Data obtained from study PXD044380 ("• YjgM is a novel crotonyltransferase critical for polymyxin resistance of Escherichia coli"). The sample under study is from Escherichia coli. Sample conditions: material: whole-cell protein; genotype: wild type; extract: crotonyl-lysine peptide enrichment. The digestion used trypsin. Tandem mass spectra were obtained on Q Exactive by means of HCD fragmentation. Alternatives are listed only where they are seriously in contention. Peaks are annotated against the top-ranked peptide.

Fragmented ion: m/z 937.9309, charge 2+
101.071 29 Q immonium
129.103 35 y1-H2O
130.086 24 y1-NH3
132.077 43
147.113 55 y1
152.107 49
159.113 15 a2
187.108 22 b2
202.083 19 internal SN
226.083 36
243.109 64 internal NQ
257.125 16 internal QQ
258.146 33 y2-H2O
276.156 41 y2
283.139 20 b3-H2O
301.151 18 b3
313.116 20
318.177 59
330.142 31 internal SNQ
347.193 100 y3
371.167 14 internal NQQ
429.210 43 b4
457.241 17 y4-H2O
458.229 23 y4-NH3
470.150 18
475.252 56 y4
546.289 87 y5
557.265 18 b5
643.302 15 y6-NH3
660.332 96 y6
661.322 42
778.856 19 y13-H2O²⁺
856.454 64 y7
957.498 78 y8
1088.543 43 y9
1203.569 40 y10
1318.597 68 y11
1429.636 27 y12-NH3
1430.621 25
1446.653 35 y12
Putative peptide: VSNQQDDMTK[Crotonyl]NAQAEK, 99%
Modified residues: crotonylation on K10 | Formula: C75H123N23O31S | Precursor mass error: -0.2 ppm | Cleavages seen: 14 of 15 | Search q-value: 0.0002 | Source protein: Translation initiation factor IF-2 (infB, P0A706) | Residues the ladder does not order: V1-S2